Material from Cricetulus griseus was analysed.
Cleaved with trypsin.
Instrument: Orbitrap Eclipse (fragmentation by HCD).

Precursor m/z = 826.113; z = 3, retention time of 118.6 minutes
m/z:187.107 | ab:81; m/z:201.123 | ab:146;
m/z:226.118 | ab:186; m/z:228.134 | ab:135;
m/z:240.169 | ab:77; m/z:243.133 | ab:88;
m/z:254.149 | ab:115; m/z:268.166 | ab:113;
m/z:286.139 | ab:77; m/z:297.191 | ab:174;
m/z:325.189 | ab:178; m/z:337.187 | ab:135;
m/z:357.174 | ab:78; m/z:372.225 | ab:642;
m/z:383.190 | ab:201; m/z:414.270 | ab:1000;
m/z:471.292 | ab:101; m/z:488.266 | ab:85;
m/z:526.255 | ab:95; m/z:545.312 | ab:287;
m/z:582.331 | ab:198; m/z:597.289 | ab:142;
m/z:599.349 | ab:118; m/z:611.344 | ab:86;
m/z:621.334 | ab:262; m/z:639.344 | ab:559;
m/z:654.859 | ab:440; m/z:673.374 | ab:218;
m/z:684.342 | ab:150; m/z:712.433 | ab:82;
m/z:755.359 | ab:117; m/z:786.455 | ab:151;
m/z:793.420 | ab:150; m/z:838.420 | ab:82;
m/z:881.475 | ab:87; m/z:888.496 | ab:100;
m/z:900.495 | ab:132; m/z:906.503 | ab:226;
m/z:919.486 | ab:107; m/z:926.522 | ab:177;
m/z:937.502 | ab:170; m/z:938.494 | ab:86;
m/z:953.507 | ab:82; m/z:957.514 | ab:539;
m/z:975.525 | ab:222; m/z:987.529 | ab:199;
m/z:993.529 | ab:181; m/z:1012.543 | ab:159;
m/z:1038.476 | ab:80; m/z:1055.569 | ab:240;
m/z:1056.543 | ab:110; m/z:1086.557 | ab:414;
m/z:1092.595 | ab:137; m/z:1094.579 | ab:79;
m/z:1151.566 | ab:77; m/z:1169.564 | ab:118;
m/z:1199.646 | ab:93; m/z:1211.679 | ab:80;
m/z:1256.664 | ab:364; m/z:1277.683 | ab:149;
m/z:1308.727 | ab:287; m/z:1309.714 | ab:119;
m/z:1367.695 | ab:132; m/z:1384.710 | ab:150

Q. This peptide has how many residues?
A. 26 amino acid residues.

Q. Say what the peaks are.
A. 414.27 (y4), 545.31 (y5 +M), 673.37 (y6 +Q), 337.19 (y6++), 786.46 (y7 +L), 900.50 (y8 +N), 957.51 (y9 +G), 1086.56 (y10 +E), 1199.65 (y11 +L), 1256.66 (y12 +G), 1384.71 (y13 +Q), 919.49 (y18++), 226.12 (b3 +GPA), 325.19 (b4 +V), 526.26 (b7 +GGS), 639.34 (b8 +L), 793.42 (b10 +PG), 906.50 (b11 +I), 993.53 (b12 +S), 1092.60 (b13 +V), 1277.68 (b15 +QG), 1367.70 (y13-NH3), 684.34 (y13-NH3++), 621.33 (b8-H2O), 888.50 (b11-H2O), 975.53 (b12-H2O), 297.19 (a4), 187.11 (int(SV)), 201.12 (int(SL)), 228.13 (int(VQ)), 243.13 (int(LE)), 268.17 (int(PAV)), 357.17 (int(GLEG))

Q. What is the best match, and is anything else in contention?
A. GPAVGGSLPGISVQGLEGNLQMPGIK
Certainty: secure, 98%
Also possible: none in contention

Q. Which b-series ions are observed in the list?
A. b3, b4, b7, b8, b10, b11, b12, b13 and b15.

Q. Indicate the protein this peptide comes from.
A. Neuroblast differentiation-associated protein AHNAK isoform X20 (Ahnak, A0A9J7GVT0), residues 5153 to 5178 (not unique: other genes encoding it, 1).

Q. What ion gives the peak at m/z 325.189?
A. The peak at m/z 325.189 belongs to b4, i.e. the first 4 residues (GPAV), charge 1+.

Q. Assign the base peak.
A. Ion y4 is the peak at m/z 414.270: the last 4 residues (PGIK), charge 1+.